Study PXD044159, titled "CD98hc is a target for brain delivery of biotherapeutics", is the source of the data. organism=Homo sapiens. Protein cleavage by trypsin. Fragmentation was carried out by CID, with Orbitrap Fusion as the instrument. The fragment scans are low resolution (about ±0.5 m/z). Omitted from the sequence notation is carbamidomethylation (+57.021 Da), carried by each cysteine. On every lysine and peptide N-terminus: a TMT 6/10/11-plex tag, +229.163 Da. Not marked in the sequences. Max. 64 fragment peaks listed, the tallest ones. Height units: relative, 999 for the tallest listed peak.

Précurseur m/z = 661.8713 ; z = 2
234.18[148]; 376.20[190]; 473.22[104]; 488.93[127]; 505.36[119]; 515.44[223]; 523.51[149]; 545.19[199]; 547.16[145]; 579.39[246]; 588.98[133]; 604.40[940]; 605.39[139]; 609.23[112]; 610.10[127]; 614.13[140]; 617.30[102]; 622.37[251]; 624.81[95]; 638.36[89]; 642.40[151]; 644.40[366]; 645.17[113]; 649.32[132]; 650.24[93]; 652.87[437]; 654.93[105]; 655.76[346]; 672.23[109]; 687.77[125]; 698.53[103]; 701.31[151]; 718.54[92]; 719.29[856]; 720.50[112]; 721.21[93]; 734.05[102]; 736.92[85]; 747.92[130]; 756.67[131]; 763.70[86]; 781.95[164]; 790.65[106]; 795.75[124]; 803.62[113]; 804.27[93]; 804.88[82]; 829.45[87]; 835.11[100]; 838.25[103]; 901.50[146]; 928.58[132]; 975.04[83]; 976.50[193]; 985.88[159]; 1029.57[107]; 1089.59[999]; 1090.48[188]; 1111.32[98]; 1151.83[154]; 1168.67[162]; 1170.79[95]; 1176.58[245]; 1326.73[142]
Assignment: QFVPQFISQ
Est. probability: 0.99
PTMs: only the fixed ones
Chemical formula: C60[13C]4H96N13[15N]O16
Monoisotopic mass: 1321.7233 Da
Error: +3.6 ppm
Intensity explained: 41%
Bond coverage: 7 of 8
Protein match: Collagen alpha-2(VI) chain (COL6A2, P12110)
Residues: 72-80
Specificity: one end was not made by the enzyme
Peak labels:
1089.59 → b7
604.40 → b3
719.29 → y6
652.87 → precursor-H2O++
622.37 → y5
1176.58 → b8
976.50 → b6
1090.48 → b7 iso1
701.31 → b4
234.18 → y2
605.39 → b3 iso1
505.36 → b2
829.45 → b5